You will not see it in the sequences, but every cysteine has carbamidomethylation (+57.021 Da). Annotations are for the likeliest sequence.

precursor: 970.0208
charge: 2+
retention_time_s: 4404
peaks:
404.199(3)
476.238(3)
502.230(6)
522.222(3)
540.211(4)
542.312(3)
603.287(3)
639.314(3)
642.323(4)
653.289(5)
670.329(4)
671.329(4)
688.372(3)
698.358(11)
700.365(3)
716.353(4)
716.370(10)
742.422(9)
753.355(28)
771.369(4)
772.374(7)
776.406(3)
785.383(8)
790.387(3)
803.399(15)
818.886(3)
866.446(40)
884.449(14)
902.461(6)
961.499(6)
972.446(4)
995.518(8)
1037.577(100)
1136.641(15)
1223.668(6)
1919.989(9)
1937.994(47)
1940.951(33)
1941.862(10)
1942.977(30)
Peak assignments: 742.422 y7 | 1037.577 y10 +PPT | 1136.641 y11 +V | 1223.668 y12 +S | 502.230 b5 | 603.287 b6 +T | 716.370 b7 +L | 803.399 b8 +S | 902.461 b9 +V | 698.358 b7-18 | 785.383 b8-18 | 884.449 b9-18 | 688.372 a7 | 961.499 p-17(2+)
Best match: GMEALTLSVPPTPGNSIVR (prob. 90%)
Chemical formula: C84H143N23O27S | Precursor error: +1.3 ppm | Backbone bonds with an ion: 6 of 18 | Measured neutral mass: 1938.027 Da | Order not fixed by the main ion series: G1-L5, P10-T12, P13-R19

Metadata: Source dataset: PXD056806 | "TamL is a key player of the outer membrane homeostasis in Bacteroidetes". Organism(s): Flavobacterium johnsoniae. Recorded for this sample: medium: CYE medium. The protein sample was treated with trypsin for digestion. MS instrument: timsTOF Pro.